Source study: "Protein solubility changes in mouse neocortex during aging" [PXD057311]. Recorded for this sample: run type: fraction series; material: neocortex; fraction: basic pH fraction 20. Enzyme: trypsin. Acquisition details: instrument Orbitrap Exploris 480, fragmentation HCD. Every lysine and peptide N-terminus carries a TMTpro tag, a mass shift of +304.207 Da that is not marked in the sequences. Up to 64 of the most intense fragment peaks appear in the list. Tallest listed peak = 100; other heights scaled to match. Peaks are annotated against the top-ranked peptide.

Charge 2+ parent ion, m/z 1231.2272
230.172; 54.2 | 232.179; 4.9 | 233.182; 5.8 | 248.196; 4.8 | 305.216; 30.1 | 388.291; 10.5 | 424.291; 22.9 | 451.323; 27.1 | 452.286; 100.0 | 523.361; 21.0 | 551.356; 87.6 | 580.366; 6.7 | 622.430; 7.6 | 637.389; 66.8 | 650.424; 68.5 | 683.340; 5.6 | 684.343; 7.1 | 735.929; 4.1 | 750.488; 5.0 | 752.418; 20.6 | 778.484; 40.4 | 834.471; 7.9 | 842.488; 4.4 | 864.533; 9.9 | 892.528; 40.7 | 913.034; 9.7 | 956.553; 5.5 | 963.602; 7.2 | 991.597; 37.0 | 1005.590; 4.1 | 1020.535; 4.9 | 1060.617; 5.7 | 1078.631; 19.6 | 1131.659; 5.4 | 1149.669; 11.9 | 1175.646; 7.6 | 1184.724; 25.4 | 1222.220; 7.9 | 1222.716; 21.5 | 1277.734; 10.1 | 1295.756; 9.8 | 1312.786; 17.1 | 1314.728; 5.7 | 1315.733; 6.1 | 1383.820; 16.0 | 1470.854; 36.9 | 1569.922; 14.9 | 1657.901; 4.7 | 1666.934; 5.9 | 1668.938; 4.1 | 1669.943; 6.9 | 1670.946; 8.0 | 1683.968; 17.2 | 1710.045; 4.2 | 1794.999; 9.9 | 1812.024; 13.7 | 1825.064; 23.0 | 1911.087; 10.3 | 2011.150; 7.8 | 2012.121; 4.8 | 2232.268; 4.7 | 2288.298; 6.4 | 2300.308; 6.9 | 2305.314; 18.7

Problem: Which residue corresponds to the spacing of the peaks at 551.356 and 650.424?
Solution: The separation is 99.068, consistent with valine (V) at residue mass 99.068.

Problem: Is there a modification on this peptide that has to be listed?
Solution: No, there is none to report.

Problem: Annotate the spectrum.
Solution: 305.216 (cleaved tag) | 424.291 (a1+) | 451.323 (y1+) | 452.286 (b1+) | 523.361 (a2+) | 551.356 (b2+) | 580.366 (y2+) | 622.430 (a3+) | 637.389 (y3+) | 650.424 (b3+) | 735.929 (y8++) | 750.488 (a4+) | 752.418 (y4+) | 778.484 (b4+) | 842.488 (y10++) | 864.533 (a5+) | 892.528 (b5+) | 913.034 (b11++) | 963.602 (a6+) | 991.597 (b6+) | 1005.590 (y13++) | 1060.617 (b7-H2O+) | 1078.631 (b7+) | 1131.659 (b8-H2O+) | 1149.669 (b8+) | 1184.724 (y5+) | 1222.220 (parent-H2O++) | 1222.716 (parent-NH3++) | 1277.734 (b9+) | 1295.756 (y6-NH3+) | 1312.786 (y6+) | 1383.820 (y7+) | 1470.854 (y8+) | 1569.922 (y9+) | 1666.934 (y10-NH3+) | 1683.968 (y10+) | 1710.045 (b10+) | 1794.999 (y11-NH3+) | 1812.024 (y11+) | 1825.064 (b11+) | 1911.087 (y12+)

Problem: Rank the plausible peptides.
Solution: FVVQNVSAQKDGEK, firm, 99%

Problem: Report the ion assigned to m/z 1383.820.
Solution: You are looking at y7+ at m/z 1383.820, which corresponds to the last 7 residues (AQKDGEK), charge 1+.

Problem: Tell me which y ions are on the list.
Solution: y1, y2, y3, y4, y5, y6, y7, y8, y9, y10, y11, y12 and y13.

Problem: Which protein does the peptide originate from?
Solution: Heat shock protein 105 kDa (Hsph1, Q61699), residues 462 to 475.

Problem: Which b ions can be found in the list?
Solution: b1, b2, b3, b4, b5, b6, b7, b8, b9, b10 and b11.